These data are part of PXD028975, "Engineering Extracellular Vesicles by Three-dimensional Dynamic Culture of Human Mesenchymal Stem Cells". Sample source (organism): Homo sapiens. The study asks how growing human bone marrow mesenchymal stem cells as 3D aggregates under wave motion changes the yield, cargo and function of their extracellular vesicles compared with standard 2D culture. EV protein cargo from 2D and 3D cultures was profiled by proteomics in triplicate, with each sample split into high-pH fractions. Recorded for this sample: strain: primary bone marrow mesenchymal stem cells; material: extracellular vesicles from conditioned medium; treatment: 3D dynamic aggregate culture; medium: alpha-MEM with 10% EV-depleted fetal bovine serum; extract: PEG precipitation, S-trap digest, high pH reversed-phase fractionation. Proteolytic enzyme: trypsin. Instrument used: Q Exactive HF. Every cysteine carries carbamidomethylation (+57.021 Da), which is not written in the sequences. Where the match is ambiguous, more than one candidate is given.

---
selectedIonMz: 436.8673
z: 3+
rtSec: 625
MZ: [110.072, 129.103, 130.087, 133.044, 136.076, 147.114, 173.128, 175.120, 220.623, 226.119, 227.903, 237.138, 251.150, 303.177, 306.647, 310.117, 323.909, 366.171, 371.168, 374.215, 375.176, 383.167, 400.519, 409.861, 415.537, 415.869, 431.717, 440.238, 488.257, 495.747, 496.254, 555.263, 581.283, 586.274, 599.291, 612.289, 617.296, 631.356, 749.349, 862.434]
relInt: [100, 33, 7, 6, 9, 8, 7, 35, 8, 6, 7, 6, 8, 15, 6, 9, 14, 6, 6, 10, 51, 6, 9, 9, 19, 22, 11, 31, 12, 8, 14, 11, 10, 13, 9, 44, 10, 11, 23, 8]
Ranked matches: {"M(+15.99)GNGALHGDHQR": "99%"}
Explained intensity: 70%
Protein match: Complement C1q tumor necrosis factor-related protein 3 (C1QTNF3, Q9BXJ4)
Residues: 222-233
Taxon: Homo sapiens
Precursor neutral mass: 1307.580 Da
Ion assignments:
* 175.120 = y1
* 303.177 = y2
* 440.238 = y3
* 220.623 = y3++
* 555.263 = y4
* 612.289 = y5
* 306.647 = y5++
* 749.349 = y6
* 375.176 = y6++
* 862.434 = y7
* 431.717 = y7++
* 495.747 = y9++
* 581.283 = y11++
* 366.171 = y6-H2O++
* 383.167 = b5-CH4SO
* 496.254 = b6-CH4SO
* 415.537 = p-CH4SO+++
* 251.150 = internal-LH
* 310.117 = internal-HGD
* 110.072 = H immonium
* 415.869 = p-CH4SO+++ isotope